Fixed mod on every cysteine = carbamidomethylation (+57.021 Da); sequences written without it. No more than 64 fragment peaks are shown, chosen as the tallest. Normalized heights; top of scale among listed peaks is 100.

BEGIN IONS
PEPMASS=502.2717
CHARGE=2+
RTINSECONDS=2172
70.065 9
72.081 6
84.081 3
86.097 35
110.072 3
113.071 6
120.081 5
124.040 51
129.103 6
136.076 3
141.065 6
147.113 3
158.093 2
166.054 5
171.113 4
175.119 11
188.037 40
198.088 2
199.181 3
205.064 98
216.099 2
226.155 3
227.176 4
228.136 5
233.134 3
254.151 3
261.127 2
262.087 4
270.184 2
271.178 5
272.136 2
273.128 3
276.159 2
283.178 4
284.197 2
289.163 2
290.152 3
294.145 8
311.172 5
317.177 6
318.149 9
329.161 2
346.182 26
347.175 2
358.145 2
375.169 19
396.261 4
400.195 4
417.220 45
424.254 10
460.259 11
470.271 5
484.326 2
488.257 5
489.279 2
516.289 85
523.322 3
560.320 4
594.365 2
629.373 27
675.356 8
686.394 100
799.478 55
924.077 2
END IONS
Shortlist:
* GM(+15.99)IGIVAGGGR | 99%
Elemental formula: C41H74N14O13S
Error: +0.8 ppm
Backbone bonds with an ion: 8 of 10
Protein match: 60S ribosomal protein L2 (SMACR_08848, A0A8S8ZX45)
Residues: 164-174
Taxon: Sordaria macrospora
Observed mass: 1002.529 Da
Annotated peaks:
175.119 → y1
289.163 → y3
346.182 → y4
417.220 → y5
516.289 → y6
629.373 → y7
686.394 → y8
799.478 → y9
205.064 → b2
318.149 → b3
375.169 → b4
488.257 → b5
158.093 → y1-NH3
272.136 → y3-NH3
400.195 → y5-NH3
141.065 → b2-CH4SO
254.151 → b3-CH4SO
311.172 → b4-CH4SO
424.254 → b5-CH4SO
523.322 → b6-CH4SO
594.365 → b7-CH4SO
290.152 → a3
347.175 → a4
460.259 → a5
470.271 → precursor-CH4SO²⁺
171.113 → int. IG
228.136 → int. VAG
233.134 → int. M(+15.99)I-CO
261.127 → int. M(+15.99)I
284.197 → int. IGI
72.081 → imm V
86.097 → imm L/I

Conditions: The sample was taken from Sordaria macrospora. Sample details: strain: R19027 (wild type); genotype: wild type; genome: PRJNA391581; material: mycelium; time: 7 days; medium: BMM liquid medium; method: trypsin digestion, pH 8. The peptides result from digestion with trypsin.